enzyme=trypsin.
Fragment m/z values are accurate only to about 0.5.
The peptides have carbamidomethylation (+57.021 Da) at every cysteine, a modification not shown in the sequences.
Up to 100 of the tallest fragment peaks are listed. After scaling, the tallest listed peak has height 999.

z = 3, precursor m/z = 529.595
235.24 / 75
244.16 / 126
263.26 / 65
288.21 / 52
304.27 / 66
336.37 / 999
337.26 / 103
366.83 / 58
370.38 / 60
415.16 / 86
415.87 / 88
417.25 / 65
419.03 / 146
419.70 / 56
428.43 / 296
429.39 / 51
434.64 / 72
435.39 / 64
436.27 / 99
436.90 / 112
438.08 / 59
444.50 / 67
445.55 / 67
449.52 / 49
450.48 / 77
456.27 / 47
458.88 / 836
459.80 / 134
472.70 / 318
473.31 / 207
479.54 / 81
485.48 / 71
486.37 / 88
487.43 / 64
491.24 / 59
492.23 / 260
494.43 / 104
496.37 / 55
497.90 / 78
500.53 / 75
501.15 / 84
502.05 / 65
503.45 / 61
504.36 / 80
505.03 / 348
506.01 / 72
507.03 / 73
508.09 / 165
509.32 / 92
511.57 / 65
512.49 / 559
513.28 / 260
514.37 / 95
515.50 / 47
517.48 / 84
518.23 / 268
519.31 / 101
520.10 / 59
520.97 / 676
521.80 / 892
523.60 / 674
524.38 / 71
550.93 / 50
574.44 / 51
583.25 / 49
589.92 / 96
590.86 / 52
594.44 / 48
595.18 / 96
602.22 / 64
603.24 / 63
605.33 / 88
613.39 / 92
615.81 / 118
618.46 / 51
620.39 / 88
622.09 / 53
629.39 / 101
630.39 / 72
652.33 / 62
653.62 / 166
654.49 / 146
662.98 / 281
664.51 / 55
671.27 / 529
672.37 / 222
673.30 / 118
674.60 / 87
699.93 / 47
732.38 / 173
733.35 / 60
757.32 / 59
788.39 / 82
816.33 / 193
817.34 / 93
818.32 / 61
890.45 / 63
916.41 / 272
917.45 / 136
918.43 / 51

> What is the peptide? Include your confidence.
#1 YVKPEDPSPSDQPK [high, 99%]

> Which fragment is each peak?
- 244.16: y(2)+
- 263.26: b(2)+
- 336.37: y(6)++
- 415.16: b(7)++
- 428.43: y(8)++
- 458.88: b(8)++
- 523.60: precursor-H2O+++
- 662.98: y(12)++
- 671.27: y(6)+
- 732.38: b(6)+
- 733.35: b(6)+ 13C
- 916.41: b(8)+
- 917.45: b(8)+ 13C

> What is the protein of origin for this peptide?
HIG1 domain-containing protein (A0A8W8NET8), residues 137 to 150 (other genes whose proteins hold it: 1).

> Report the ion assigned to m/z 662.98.
The ion y(12)++ accounts for m/z 662.98: the last 12 residues (KPEDPSPSDQPK), charge 2+.

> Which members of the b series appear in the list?
b2, b6, b7 and b8.